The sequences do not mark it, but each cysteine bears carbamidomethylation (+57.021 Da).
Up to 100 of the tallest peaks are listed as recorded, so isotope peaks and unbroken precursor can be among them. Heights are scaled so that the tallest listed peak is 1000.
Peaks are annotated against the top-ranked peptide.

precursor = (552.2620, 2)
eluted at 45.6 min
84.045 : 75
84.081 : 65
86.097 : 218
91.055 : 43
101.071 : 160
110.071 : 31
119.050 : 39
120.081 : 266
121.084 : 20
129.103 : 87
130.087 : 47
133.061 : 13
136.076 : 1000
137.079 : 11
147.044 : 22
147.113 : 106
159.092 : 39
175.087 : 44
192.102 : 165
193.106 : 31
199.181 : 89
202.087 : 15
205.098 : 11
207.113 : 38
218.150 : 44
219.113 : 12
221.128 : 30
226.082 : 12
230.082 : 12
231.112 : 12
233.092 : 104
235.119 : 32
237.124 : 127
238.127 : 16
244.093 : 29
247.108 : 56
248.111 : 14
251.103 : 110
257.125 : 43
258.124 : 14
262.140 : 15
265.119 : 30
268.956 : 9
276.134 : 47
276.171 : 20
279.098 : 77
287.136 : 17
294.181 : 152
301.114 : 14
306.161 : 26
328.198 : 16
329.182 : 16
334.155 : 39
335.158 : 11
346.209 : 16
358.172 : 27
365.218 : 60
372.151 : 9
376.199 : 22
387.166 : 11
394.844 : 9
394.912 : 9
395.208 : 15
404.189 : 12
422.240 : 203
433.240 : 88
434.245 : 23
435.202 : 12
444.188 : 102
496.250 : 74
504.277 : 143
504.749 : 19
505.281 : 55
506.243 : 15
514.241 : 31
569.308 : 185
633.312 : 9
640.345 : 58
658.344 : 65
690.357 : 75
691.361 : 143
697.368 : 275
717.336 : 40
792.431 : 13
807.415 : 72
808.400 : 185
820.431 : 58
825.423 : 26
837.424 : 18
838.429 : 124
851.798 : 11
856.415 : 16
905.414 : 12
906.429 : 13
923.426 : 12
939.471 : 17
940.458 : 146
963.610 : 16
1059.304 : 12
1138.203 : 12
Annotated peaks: 147.113 = y1 +K | 294.181 = y2 +F | 365.218 = y3 +A | 422.240 = y4 +G | 569.308 = y5 +F | 640.345 = y6 +A | 697.368 = y7 +G | 825.423 = y8 +Q | 940.458 = y9 +D | 279.098 = b2 +YD | 129.103 = y1-18 | 130.087 = y1-17 | 276.171 = y2-18 | 808.400 = y8-17 | 923.426 = y9-17 | 251.103 = a2 | 205.098 = FG internal | 219.113 = AF internal | 244.093 = DQ internal | 257.125 = QGA internal | 276.134 = GAF internal | 301.114 = DQG internal | 372.151 = DQGA internal | 84.045 = imm. Q-17 | 84.081 = imm. K-17 | 101.071 = imm. Q | 120.081 = imm. F | 136.076 = imm. Y | 121.084 = imm. F 13C | 137.079 = imm. Y 13C
Candidate: YDQGAFGAFK
Est. probability: 0.99
Alternatives: none
PTMs: none | Chemical formula: C52H70N12O15 | Theoretical neutral mass: 1102.5084 Da | Explained intensity: 55% | Bond coverage: 9 of 9 | Stretches of unproven order: none
Another precursor seems to contribute: YTFWASQAK, charge 2, m/z 551.27; its peaks: 218.150 = y2 | 265.119 = b2 | 346.209 = y3 | 433.240 = y4 | 504.277 = y5 | 690.357 = y6 | 837.424 = y7

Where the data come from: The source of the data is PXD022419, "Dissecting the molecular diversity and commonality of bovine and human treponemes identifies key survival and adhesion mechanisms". The sample: organism: Treponema phagedenis; material: cell pellet. The proteins were cleaved with trypsin. Spectra from Q Exactive.